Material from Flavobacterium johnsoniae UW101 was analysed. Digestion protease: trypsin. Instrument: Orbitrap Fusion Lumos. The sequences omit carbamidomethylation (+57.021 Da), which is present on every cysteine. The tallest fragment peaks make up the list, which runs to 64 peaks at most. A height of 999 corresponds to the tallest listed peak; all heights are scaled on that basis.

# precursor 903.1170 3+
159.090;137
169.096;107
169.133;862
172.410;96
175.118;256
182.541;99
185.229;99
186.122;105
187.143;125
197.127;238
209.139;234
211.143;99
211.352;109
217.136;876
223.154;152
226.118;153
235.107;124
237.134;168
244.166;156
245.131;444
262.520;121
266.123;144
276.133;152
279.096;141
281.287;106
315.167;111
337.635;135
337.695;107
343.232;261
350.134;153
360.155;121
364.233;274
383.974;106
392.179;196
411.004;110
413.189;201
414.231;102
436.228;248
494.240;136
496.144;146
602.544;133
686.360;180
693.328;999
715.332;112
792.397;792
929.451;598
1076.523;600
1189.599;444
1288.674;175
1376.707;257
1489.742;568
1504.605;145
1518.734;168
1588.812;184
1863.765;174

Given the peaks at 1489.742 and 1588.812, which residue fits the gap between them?
The observed gap, 99.070, agrees with the residue mass of valine (V), 99.068.

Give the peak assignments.
y6 (693.33); a2 (217.14); y7 (792.40); y9 (1076.52); y8 (929.45); y13 (1489.74); y10 (1189.60); b2 (245.13); y1 (175.12); y3 (436.23); int HV-CO (209.14); int FQH (413.19); int IDY (392.18); y14 (1588.81); y11 (1288.67); int HV (237.13); b13 (1518.73); int DYA (350.13); int FQ (276.13); int QH (266.12); int DY (279.10); int YA (235.11); int MID (360.16); int NSVL (414.23)

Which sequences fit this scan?
LMIDYAFQHVNSVLFHVGAENFR, 99%